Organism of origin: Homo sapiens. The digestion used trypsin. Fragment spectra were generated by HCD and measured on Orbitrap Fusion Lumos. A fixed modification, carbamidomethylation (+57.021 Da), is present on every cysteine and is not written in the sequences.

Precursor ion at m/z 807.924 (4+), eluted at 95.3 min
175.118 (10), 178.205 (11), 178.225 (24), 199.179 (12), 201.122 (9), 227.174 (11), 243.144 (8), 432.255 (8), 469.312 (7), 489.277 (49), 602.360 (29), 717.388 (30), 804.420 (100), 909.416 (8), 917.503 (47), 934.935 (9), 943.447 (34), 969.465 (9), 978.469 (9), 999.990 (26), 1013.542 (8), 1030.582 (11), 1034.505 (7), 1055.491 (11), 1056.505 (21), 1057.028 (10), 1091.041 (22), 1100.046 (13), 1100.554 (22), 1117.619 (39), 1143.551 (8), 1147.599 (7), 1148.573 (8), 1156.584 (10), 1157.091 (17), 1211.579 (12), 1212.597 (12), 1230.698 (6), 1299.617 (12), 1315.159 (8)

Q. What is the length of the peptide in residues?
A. Peptide length = 28 residues.

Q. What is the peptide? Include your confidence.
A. LLNKPENCCGLK(+114.04)ESQILSLLSDIGSGIR 98%

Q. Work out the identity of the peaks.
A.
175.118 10 y1
178.205 11 unassigned
178.225 24 unassigned
199.179 12 a2
201.122 9 int. LS
227.174 11 b2
243.144 8 int. NK
432.255 8 y4
469.312 7 b4
489.277 49 y5
602.360 29 y6
717.388 30 y7
804.420 100 y8
909.416 8 unassigned
917.503 47 y9
934.935 9 b15-NH3++
943.447 34 b15++
969.465 9 unassigned
978.469 9 unassigned
999.990 26 b16++
1013.542 8 unassigned
1030.582 11 y10
1034.505 7 unassigned
1055.491 11 unassigned
1056.505 21 unassigned
1057.028 10 unassigned
1091.041 22 b18-H2O++
1100.046 13 b18++
1100.554 22 b18++ M+1
1117.619 39 y11
1143.551 8 unassigned
1147.599 7 unassigned
1148.573 8 unassigned
1156.584 10 b19++
1157.091 17 b19++ M+1
1211.579 12 unassigned
1212.597 12 unassigned
1230.698 6 y12
1299.617 12 b11
1315.159 8 unassigned

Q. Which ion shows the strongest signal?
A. Ion y8 is the peak at m/z 804.420: the last 8 residues (SDIGSGIR), charge 1+.